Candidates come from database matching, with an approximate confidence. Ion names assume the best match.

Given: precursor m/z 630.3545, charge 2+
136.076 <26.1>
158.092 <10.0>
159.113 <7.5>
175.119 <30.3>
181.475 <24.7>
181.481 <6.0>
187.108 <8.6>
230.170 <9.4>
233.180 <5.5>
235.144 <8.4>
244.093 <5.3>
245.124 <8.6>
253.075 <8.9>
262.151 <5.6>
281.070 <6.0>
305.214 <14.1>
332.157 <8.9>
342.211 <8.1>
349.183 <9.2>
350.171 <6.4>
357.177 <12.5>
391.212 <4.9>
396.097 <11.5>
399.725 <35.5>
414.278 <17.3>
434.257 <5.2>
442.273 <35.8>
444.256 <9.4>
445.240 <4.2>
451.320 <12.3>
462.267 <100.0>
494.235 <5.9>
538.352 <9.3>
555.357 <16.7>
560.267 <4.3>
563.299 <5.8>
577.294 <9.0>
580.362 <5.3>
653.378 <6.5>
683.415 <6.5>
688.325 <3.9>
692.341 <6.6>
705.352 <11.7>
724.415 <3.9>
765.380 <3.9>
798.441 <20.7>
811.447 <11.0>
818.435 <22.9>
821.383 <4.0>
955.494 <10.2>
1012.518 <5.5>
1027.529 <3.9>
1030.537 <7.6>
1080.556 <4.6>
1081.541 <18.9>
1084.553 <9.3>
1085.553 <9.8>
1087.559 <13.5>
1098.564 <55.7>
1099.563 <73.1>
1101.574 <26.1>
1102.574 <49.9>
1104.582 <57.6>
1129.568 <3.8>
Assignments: 462.267 y4, 442.273 b1, 399.725 b4(2+), 175.119 y1, 818.435 y7, 798.441 b4, 414.278 a1, 555.357 b2, 305.214 cleaved tag, 357.177 int(LQD), 705.352 y6, 158.092 y1-NH3, 444.256 y4-H2O, 349.183 y3, 577.294 y5, 332.157 y3-NH3, 245.124 y2-NH3, 683.415 b3, 262.151 y2, 391.212 b4-NH3(2+), 560.267 y5-NH3, 445.240 y4-NH3, 688.325 y6-NH3
Call: (+304.21)-HLQDLSSR
Certainty: near certain, 99%
Precursor error: -0.8 ppm
Explained intensity: 41%
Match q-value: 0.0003
Protein: Alpha-2-macroglobulin receptor-associated protein (Lrpap1, P55302)
Protein's organism: Mus musculus
Residues the ladder does not order: none

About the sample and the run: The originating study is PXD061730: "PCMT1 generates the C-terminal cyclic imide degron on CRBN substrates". Species listed for the study: Homo sapiens and Mus musculus. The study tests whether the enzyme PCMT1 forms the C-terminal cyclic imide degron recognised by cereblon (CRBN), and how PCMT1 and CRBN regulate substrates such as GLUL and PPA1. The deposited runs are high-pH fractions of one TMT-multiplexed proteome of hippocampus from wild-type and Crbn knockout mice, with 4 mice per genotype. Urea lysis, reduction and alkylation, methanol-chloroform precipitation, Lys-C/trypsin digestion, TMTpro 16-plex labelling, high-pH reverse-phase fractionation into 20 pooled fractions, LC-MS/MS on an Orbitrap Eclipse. Experimental condition: run type: fraction series; material: hippocampus; tmt channels: wild type and Crbn knockout mice (4 each); fraction: 4. Proteins were subjected to digestion with trypsin. MS instrument: Orbitrap Eclipse | fragmentation: HCD.